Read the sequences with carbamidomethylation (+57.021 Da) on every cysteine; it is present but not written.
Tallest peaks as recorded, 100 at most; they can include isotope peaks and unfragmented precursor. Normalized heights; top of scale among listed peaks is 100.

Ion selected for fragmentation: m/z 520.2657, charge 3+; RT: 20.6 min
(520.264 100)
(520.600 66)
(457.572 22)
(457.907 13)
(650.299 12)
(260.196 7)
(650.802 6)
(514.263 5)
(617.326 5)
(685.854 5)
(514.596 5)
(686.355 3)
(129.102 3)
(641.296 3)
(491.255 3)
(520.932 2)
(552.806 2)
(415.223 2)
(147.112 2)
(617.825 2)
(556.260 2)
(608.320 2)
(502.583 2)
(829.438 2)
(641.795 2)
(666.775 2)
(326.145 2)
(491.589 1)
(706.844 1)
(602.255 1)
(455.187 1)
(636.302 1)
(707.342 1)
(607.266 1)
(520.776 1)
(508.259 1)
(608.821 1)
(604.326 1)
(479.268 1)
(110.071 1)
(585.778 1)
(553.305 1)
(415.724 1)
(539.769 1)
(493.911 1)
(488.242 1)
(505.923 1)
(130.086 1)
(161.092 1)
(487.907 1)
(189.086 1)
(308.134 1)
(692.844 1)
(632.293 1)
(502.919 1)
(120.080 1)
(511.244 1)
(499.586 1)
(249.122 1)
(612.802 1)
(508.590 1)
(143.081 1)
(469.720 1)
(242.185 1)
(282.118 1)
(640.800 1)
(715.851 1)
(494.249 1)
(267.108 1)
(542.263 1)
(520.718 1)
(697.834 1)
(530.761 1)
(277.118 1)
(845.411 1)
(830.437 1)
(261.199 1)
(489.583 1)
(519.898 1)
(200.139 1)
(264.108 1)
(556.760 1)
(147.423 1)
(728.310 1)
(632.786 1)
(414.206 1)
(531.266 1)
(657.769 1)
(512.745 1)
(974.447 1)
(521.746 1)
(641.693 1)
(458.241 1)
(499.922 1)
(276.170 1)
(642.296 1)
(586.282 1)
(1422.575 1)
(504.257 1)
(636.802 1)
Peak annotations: 147.112 = y1 | 260.196 = y2 | 604.326 = y6 | 829.438 = y8 | 415.223 = y8++ | 479.268 = y9++ | 552.806 = y10++ | 617.326 = y11++ | 685.854 = y12++ | 457.572 = y12+++ | 491.255 = y13+++ | 189.086 = b2 | 326.145 = b3 | 455.187 = b4 | 602.255 = b5 | 414.206 = b7++ | 585.778 = b11++ | 650.299 = b12++ | 706.844 = b13++ | 129.102 = y1-H2O | 130.086 = y1-NH3 | 242.185 = y2-H2O | 608.320 = y11-H2O++ | 308.134 = b3-H2O | 469.720 = b8-NH3++ | 512.745 = b9-H2O++ | 641.296 = b12-H2O++ | 697.834 = b13-H2O++ | 161.092 = a2 | 514.263 = precursor-H2O+++ | 520.264 = precursor+++ | 249.122 = internal-EF-CO | 267.108 = internal-HE | 276.170 = internal-FK | 277.118 = internal-EF | 110.071 = imm(H) | 120.080 = imm(F) | 261.199 = y2 13C | 415.724 = y8++ 13C | 457.907 = y12+++ 13C | 458.241 = y12+++ 13C2 | 491.589 = y13+++ 13C | 514.596 = precursor-H2O+++ 13C | 520.600 = precursor+++ 13C | 520.932 = precursor+++ 13C2 | 553.305 = y10++ 13C | 586.282 = b11++ 13C | 608.821 = y11-H2O++ 13C | 617.825 = y11++ 13C | 641.795 = b12-H2O++ 13C | 642.296 = b12-H2O++ 13C2 | 650.802 = b12++ 13C | 686.355 = y12++ 13C | 707.342 = b13++ 13C | 830.437 = y8 13C
Candidates:
  STHEFKPQSGAEIK [99%]
Mods: none; Elemental formula: C68H107N19O23; Precursor mass error: -2.2 ppm; Share of listed intensity explained: 90%; Cleavages seen: 11 of 13; Precursor neutral mass: 1557.775 Da

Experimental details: Sample conditions: run type: standard. Peptides were fragmented with HCD. Origin: chemical peptide synthesis.